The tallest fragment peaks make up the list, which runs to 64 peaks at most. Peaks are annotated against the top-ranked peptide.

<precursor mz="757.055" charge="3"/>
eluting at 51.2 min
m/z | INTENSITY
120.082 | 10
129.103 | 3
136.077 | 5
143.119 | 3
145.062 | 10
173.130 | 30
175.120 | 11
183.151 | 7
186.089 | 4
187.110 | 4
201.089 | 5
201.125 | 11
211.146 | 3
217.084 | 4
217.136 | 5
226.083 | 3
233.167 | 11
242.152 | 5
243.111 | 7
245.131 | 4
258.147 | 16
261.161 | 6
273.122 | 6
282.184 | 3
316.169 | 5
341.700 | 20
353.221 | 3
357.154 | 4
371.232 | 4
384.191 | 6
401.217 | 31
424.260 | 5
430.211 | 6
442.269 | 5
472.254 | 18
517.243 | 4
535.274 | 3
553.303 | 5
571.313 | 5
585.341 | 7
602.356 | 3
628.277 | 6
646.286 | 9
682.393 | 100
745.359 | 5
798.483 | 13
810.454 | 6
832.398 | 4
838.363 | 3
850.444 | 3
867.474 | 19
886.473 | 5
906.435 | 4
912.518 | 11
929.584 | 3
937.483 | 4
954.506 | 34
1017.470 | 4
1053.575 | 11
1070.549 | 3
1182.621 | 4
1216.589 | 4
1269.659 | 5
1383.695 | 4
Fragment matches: 120.082 imm(F), 145.062 internal SG, 173.130 a2, 175.120 y1, 183.151 internal PL-CO, 186.089 internal AN, 187.110 internal VS, 201.089 internal AE, 201.125 b2, 211.146 internal PL, 217.084 internal SE, 217.136 internal PF-CO, 242.152 internal GLA, 245.131 internal PF, 258.147 b3, 273.122 internal ANS, 282.184 internal PLA, 316.169 internal PFA, 341.700 y6 2+, 353.221 b4-H2O, 371.232 b4, 384.191 y3-NH3, 401.217 y3, 424.260 b5-H2O, 430.211 internal PFAN, 442.269 b5, 472.254 y4, 517.243 internal PFANS, 553.303 b6-H2O, 571.313 b6, 585.341 y5, 646.286 internal PFANSE, 682.393 y6, 810.454 y7, 850.444 y8-NH3, 867.474 y8, 886.473 b9, 937.483 y9-NH3, 954.506 y9, 1053.575 y10, 1182.621 y11, 1216.589 b12, 1269.659 y12, 1383.695 y13
Peptide call: SIGLAEPFANSEVSGQPLAPER (prob. 99%)
PTMs: none | Intensity explained: 82% | From protein: Protein PRRC2C-like (LOC113493000, A0A7E5VE28) | Taxon: Trichoplusia ni

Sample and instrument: Organism(s): Trichoplusia ni. Recorded for this sample: strain: High Five cells; material: purified recombinant human UBR4/KCMF1/CALM1 complex with copurified insect proteins; extract: HisTrap affinity and size-exclusion purification. Proteins were proteolysed with trypsin. Peptides were fragmented with HCD and the spectra were recorded on Orbitrap Exploris 480.